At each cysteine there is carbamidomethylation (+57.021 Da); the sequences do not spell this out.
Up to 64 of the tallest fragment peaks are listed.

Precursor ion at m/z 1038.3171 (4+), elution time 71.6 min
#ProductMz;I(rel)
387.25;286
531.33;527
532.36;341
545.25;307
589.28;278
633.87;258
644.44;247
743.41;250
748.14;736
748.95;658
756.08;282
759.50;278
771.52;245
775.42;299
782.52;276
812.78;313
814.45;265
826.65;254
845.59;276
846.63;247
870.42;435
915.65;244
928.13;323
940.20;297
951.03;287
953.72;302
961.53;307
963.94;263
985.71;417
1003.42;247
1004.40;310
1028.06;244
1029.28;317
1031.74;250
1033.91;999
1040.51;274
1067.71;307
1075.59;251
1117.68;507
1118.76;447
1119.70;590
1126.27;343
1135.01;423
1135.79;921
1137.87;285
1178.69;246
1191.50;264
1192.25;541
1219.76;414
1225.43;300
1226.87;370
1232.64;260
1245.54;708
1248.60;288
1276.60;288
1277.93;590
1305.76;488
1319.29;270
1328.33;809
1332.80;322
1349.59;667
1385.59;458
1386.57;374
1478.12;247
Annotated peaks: 387.25 (y6++), 633.87 (b13++), 748.14 (b15++), 870.42 (y7), 1029.28 (y26+++ or b20-H2O++), 1033.91 (precursor-H2O++++), 1135.79 (y19++), 1178.69 (b12-NH3), 1192.25 (y20++), 1245.54 (b34+++), 1248.60 (b13-H2O or y21++), 1319.29 (b25-H2O++), 1328.33 (b25++)
Assignment: K[Label:13C(6)15N(2)]DGNASGTTLLEALDCILPPTR[Label:13C(6)15N(4)]PTDK[Label:13C(6)15N(2)]PLR[Label:13C(6)15N(4)]LPLQDVYK[Label:13C(6)15N(2)]
Estimated probability: 0.99
Precursor error: -1.9 ppm
Explained intensity: 28%
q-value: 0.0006
Precursor neutral mass: 4149.239 Da

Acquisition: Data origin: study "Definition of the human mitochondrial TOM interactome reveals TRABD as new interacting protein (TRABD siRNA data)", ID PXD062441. Species: Homo sapiens. The sample: strain: HEK293 Flp-In T-REx; material: whole cell lysate; medium: SILAC DMEM high glucose with 10% dialyzed FBS; time: 72 h after siRNA transfection; silac mix: TRABD siRNA versus non-targeting siRNA. Digestion of the proteins employed trypsin. Fragmentation: HCD; instrument: Orbitrap Ascend. MS2 resolution: low (0.5 m/z tolerance).